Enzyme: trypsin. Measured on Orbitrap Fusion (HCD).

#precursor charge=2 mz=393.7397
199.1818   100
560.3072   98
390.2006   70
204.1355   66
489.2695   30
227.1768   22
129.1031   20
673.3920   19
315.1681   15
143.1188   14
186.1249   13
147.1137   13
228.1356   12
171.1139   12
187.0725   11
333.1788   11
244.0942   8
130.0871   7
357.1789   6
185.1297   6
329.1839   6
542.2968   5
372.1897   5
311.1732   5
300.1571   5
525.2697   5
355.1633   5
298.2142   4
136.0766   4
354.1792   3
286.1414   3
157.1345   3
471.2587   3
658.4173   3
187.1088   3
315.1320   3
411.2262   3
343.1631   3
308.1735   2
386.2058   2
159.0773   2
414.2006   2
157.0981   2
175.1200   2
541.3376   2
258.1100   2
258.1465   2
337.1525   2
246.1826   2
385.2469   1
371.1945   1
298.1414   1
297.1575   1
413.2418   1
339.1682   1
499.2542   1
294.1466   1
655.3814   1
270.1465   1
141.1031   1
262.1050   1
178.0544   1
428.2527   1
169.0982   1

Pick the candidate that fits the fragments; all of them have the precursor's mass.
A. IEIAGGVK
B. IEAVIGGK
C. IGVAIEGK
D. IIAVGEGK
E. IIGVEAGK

D fits best. The number of matched b and y ions is 3 for A, 4 for B, 5 for C, 9 for D and 5 for E.

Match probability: 99%
Ions assigned: a2 at 199.1818, y6 at 560.3072, y4 at 390.2006, y2 at 204.1355, y5 at 489.2695, b2 at 227.1768, y1-H2O at 129.1031, y7 at 673.3920, y3-H2O at 315.1681, internal-AV-CO at 143.1188, y2-H2O at 186.1249, y1 at 147.1137, internal-AVG at 228.1356, internal-AV at 171.1139, internal-GE at 187.0725, y3 at 333.1788, internal-GEG at 244.0942, y1-NH3 at 130.0871, internal-AVGE at 357.1789, internal-IA at 185.1297, y6-H2O at 542.2968, y4-H2O at 372.1897, b3 at 298.2142, internal-VGE at 286.1414, internal-IA-CO at 157.1345, y5-H2O at 471.2587, y2-NH3 at 187.1088, internal-VGEG at 343.1631, internal-GE-CO at 159.0773, internal-VG at 157.0981, y7-H2O at 655.3814